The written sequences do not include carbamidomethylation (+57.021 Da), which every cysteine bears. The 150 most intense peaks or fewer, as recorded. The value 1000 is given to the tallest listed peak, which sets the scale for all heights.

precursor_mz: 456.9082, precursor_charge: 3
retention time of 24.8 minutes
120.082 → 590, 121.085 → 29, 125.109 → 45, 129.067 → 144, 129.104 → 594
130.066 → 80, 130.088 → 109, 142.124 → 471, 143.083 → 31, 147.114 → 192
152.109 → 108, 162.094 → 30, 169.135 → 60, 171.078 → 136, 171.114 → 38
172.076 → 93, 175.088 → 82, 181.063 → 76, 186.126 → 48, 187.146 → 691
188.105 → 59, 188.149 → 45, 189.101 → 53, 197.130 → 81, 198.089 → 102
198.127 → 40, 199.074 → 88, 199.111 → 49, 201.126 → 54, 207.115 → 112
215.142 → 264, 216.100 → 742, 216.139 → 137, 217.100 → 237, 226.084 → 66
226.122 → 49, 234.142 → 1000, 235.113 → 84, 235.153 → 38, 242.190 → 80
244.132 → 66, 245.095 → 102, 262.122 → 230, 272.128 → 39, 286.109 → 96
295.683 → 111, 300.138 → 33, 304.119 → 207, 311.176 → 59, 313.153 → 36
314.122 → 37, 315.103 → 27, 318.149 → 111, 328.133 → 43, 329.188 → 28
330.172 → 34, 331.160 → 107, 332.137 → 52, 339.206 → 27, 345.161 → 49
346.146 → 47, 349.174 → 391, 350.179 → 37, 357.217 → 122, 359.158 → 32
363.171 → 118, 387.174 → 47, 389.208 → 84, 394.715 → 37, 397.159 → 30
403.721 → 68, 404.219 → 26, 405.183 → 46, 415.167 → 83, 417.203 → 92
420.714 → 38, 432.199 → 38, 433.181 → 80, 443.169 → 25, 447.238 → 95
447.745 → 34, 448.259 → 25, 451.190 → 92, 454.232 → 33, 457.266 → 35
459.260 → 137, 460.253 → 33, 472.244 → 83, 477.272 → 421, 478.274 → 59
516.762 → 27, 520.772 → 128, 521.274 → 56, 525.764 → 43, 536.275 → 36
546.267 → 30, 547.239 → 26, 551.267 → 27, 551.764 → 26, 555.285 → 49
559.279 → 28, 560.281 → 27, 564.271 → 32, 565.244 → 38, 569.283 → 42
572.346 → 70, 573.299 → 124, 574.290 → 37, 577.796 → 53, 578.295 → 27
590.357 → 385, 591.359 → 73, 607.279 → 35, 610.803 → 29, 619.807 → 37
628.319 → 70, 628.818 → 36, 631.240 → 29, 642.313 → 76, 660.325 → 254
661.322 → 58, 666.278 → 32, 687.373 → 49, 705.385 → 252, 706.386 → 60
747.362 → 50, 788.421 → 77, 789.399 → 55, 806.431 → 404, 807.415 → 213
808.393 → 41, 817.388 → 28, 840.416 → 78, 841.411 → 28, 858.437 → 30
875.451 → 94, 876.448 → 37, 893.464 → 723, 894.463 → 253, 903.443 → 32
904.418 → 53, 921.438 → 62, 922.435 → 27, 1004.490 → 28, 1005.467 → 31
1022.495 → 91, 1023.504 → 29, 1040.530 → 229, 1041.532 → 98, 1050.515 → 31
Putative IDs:
1. ITNFSTDIKDSK 0.99
Calculated mass: 1367.6933 Da; Share of listed intensity explained: 61%; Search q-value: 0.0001; Source protein: Plastin-2 (Lcp1, Q61233); Location: 286-297
Interpreted peaks: 120.082: imm F, 121.085: imm F 13C, 129.104: y1-H2O, 130.088: y1-NH3, 147.114: y1, 175.088: y3++, 187.146: a2, 188.105: TN-CO internal, 188.149: a2 13C, 197.130: b2-H2O, 198.089: TN-H2O internal, 215.142: b2, 216.100: TN internal, 216.139: y2-H2O, 242.190: IK internal, 244.132: KD internal, 262.122: NF internal, 286.109: STD-H2O internal, 295.683: y5++, 304.119: STD internal, 311.176: b3-H2O, 329.188: b3, 330.172: TDI internal, 331.160: y3-H2O, 345.161: TNF-H2O internal, 349.174: y3, 350.179: y3 13C, 357.217: DIK internal, 363.171: TNF internal, 394.715: y7-H2O++, 403.721: y7++, 404.219: y7++ 13C, 417.203: STDI internal, 447.238: y8++, 451.190: FSTD internal, 459.260: y4-H2O, 472.244: DIKD internal, 477.272: y4, 478.274: y4 13C, 520.772: y9++, 521.274: y9++ 13C, 546.267: b5-NH3, 559.279: b10-H2O++, 569.283: y10-NH3++, 572.346: y5-H2O, 577.796: y10++, 578.295: y10++ 13C, 590.357: y5, 591.359: y5 13C, 619.807: y11-NH3++, 628.319: y11++, 628.818: y11++ 13C, 687.373: y6-H2O, 705.385: y6, 706.386: y6 13C, 788.421: y7-H2O, 789.399: y7-NH3, 806.431: y7, 875.451: y8-H2O, 876.448: y8-H2O 13C, 893.464: y8, 894.463: y8 13C, 1040.530: y9, 1041.532: y9 13C

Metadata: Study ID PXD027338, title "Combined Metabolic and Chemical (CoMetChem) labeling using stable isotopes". In terms of species, the sample is from Mus musculus. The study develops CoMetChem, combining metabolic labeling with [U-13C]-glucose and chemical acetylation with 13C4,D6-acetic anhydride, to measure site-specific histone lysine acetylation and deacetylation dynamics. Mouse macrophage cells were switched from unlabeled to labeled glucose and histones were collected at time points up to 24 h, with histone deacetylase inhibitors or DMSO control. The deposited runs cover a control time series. Experimental condition: strain: RAW 264.7; material: histones from macrophage cell nuclei; extract: acid extraction, chemical acetylation with 13C4,D6-acetic anhydride, tryptic digest; method: nano-LC-MS/MS, Orbitrap, DDA with inclusion list. The digest was prepared with trypsin. Fragment ions were generated by HCD.